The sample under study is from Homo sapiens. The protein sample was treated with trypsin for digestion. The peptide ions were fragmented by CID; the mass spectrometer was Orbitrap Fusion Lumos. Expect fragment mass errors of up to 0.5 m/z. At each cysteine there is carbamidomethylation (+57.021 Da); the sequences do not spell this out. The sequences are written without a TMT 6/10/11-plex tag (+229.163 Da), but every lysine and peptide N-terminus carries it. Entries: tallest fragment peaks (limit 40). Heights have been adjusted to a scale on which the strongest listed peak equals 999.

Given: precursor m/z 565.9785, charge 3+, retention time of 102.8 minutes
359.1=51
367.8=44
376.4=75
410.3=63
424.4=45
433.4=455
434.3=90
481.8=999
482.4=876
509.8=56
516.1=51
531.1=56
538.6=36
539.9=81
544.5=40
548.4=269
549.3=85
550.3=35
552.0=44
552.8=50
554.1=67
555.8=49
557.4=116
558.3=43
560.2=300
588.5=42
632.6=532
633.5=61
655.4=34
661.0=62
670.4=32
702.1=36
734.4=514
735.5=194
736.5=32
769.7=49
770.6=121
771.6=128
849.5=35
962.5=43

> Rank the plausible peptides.
RGGFSLDWDGK (almost certain, 99%)

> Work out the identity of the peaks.
y6++ or b7++ 481.8; b9++ 632.6; y4 or b5 734.4; y2 433.4; prec-H2O+++ 560.2; y3 548.4; y2 13C 434.3; y3 13C 549.3; y1 376.4; b10++ 661.0; b6++ 424.4; y5 849.5

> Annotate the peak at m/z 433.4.
m/z 433.4: y2, the last 2 residues (GK), charge 1+.

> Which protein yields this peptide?
FAD-dependent oxidoreductase domain-containing protein 1 (FOXRED1, Q96CU9), residues 23 to 33.